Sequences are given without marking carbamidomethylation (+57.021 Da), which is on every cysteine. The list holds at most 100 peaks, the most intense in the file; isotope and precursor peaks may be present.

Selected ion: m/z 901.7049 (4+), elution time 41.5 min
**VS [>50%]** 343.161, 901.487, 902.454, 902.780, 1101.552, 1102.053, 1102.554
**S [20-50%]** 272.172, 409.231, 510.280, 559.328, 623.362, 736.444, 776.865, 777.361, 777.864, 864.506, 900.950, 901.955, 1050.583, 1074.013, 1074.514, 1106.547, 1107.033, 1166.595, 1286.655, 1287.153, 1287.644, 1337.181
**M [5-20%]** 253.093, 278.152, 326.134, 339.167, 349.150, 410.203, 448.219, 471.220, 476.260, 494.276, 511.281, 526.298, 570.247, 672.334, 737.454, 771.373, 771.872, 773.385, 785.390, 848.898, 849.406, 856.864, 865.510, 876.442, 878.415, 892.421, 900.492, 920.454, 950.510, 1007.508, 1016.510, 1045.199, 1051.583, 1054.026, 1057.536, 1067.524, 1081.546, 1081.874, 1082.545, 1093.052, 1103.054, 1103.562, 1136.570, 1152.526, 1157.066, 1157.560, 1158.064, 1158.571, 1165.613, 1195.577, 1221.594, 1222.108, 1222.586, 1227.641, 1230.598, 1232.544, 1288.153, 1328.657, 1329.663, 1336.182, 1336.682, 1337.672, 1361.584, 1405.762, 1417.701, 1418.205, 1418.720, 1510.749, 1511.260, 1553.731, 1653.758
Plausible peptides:
* NEVQLNAYVLQEPPKGETYTYDWQLITHPR picked at isotope +1 | 90%
Mods: none | Formula: C164H244N42O50 | Calculated mass: 3601.7841 Da | Bonds covered: 14 of 29 | From protein: Dyslexia-associated protein KIAA0319-like protein (KIAA0319L, Q8IZA0) | Residues: 324-353 | Organism: Homo sapiens | Order not shown by the fragments: N1-V3, L5-A7, L10-E12, P13-Y21, P29-R30
Peaks accounted for: y2 (272.17), b3-NH3 (326.13), b3 (343.16), internal NAY (349.15), y3 (409.23), internal NAYV (448.22), b4 (471.22), y4 (510.28), y4 isotope (511.28), y5 (623.36), y6 (736.44), y6 isotope (737.45), y7 (864.51), y7 isotope (865.51), y8 (1050.58), y8 isotope (1051.58), y18++ (1101.55), y18++ isotope (1102.05), y18++ 2nd isotope (1102.55), y18++ 3rd isotope (1103.05), y19-H2O++ (1157.07), y19-NH3++ (1157.56), y19-NH3++ isotope (1158.06), y19-NH3++ 2nd isotope (1158.57), y9 (1165.61), y20-NH3++ (1221.59), y21++ (1286.66), y21++ isotope (1287.15), y21++ 2nd isotope (1287.64), y21++ 3rd isotope (1288.15), y22++ (1336.18), y22++ isotope (1336.68), y22++ 2nd isotope (1337.18), y22++ 3rd isotope (1337.67), y23++ (1417.70), y23++ isotope (1418.21)

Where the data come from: The sample comes from Homo sapiens. Sample details: run type: fraction series; strain: Hep3B; material: cells; health: hepatocellular carcinoma; method: Q Exactive, data-dependent LC-MS/MS; fraction: fraction 10. Ions fragmented via HCD.